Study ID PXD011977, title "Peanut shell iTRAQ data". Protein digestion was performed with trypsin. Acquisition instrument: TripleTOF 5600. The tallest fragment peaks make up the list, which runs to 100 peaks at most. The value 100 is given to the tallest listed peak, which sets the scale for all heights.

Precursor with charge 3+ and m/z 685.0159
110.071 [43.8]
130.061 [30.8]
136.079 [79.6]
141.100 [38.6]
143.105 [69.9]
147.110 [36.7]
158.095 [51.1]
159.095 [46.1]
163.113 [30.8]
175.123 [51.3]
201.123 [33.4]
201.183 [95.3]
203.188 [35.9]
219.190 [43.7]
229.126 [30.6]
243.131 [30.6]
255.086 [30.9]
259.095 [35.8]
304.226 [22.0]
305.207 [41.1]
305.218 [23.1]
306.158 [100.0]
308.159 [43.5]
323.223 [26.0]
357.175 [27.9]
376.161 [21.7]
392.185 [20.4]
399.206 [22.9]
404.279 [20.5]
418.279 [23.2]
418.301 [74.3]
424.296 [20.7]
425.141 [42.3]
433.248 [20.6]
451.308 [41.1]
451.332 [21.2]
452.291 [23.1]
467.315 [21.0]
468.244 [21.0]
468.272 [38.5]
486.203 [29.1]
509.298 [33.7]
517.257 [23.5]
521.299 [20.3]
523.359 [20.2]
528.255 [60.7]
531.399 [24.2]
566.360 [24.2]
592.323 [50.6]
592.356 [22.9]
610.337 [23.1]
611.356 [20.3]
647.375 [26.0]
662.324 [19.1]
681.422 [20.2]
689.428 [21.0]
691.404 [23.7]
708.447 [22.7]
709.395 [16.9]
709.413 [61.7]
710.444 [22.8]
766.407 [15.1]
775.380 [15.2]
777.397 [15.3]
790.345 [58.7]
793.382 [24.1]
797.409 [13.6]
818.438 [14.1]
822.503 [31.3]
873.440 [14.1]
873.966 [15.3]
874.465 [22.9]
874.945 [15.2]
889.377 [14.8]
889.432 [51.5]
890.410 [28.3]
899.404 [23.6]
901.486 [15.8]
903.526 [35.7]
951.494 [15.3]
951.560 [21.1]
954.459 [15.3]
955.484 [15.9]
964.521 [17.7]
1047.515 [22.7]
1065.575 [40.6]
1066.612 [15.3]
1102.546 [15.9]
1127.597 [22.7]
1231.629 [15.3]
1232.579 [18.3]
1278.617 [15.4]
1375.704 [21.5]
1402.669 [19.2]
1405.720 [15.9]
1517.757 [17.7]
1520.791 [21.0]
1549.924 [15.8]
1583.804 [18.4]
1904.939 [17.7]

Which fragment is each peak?
399.206 is y3, 528.255 is y4, 790.345 is y6, 889.432 is y7, 1102.546 is y9, 509.298 is b2, 709.413 is b4, 822.503 is b5, 951.560 is b6, 1065.575 is b7, 158.095 is y1-NH3, 1583.804 is y14-H2O, 691.404 is b4-H2O, 681.422 is a4, 110.071 is imm H

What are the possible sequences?
(+304.21)-FGTVLENVVFDEHSR
Estimated confidence: 99%